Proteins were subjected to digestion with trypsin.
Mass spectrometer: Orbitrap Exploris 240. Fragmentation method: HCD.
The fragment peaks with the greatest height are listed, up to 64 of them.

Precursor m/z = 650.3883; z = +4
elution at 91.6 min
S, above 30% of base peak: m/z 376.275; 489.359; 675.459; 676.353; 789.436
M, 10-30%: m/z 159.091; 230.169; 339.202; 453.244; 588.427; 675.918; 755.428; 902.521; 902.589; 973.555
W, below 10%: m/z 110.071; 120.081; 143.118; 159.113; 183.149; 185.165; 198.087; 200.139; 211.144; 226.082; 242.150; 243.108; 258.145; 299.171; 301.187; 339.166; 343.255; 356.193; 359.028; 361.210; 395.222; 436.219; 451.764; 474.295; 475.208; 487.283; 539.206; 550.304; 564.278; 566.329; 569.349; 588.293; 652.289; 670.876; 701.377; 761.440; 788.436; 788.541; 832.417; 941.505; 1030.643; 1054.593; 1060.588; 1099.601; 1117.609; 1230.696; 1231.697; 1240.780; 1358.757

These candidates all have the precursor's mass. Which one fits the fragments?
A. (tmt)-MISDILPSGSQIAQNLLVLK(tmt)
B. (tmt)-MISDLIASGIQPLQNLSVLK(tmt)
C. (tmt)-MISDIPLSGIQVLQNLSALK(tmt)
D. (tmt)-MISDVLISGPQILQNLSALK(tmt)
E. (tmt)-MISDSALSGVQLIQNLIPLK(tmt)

Answer: B ((tmt)-MISDLIASGIQPLQNLSVLK(tmt)).

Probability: 0.99
Ion assignments: [(183.149, "int(PL-CO)"), (211.144, "int(PL)"), (230.169, "intact tag"), (242.150, "int(IQ)"), (243.108, "int(QN)"), (258.145, "int(SGI)"), (299.171, "int(GIQ)"), (339.202, "int(IQP)"), (356.193, "int(LQN)"), (361.210, "b1"), (376.275, "y1"), (453.244, "int(PLQN)"), (474.295, "b2"), (489.359, "y2"), (566.329, "int(PLQNL)"), (588.427, "y3"), (675.459, "y4"), (675.918, "y10-H2O^2"), (676.353, "b4"), (761.440, "a5"), (788.541, "y5"), (789.436, "b5"), (902.521, "b6"), (902.589, "y6"), (973.555, "b7"), (1030.643, "y7"), (1060.588, "b8"), (1099.601, "b9-H2O"), (1117.609, "b9"), (1230.696, "b10"), (1231.697, "b10 13C"), (1240.780, "y9"), (1358.757, "b11")]
Looks chimeric with: (tmt)-IPEWWLMILGC(cam)M(ox)R [z=3] - y4 539.206, b3 569.349, y5 652.289, b4 755.428, b5 941.505, b6 1054.593